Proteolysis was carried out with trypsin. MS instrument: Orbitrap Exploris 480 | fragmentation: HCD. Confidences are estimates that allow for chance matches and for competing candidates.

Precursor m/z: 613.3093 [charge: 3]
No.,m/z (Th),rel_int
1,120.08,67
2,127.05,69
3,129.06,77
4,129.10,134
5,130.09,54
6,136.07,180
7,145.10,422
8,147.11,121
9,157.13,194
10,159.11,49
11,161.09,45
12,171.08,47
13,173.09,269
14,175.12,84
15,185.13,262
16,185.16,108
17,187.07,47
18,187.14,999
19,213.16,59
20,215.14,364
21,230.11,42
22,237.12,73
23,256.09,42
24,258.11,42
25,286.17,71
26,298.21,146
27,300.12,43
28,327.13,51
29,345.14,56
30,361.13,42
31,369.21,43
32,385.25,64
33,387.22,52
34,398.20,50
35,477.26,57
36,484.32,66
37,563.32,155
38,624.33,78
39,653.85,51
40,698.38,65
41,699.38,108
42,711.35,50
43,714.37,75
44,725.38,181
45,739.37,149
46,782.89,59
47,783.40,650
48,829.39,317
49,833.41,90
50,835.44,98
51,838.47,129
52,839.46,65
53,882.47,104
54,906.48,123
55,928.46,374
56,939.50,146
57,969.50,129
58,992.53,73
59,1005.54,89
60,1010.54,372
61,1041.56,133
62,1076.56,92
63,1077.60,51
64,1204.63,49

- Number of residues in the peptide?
  Peptide length = 19 residues.

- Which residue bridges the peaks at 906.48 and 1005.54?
  The distance between the peaks is 99.06, which fits the residue mass of valine (V), 99.07.

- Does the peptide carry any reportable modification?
  No modification to report.

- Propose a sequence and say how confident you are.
  TATSGDTGAAVAHAFYGLK - 0.99

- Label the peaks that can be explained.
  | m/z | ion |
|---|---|
| 147.11 | y1 |
| 159.11 | y3^2 |
| 698.38 | y6 |
| 835.44 | y7 |
| 906.48 | y8 |
| 1005.54 | y9 |
| 1204.63 | y12 |
| 739.37 | y15^2 |
| 782.89 | y16^2 |
| 833.41 | y17^2 |
| 173.09 | b2 |
| 129.10 | y1-H2O |
| 130.09 | y1-NH3 |
| 145.10 | a2 |
| 230.11 | internal TGA |
| 345.14 | internal DTGA |
| 361.13 | internal TSGD |
| 120.08 | F immonium |
| 136.07 | Y immonium |

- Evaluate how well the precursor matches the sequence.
  The expected m/z is 613.3075, making the error +3.0 ppm.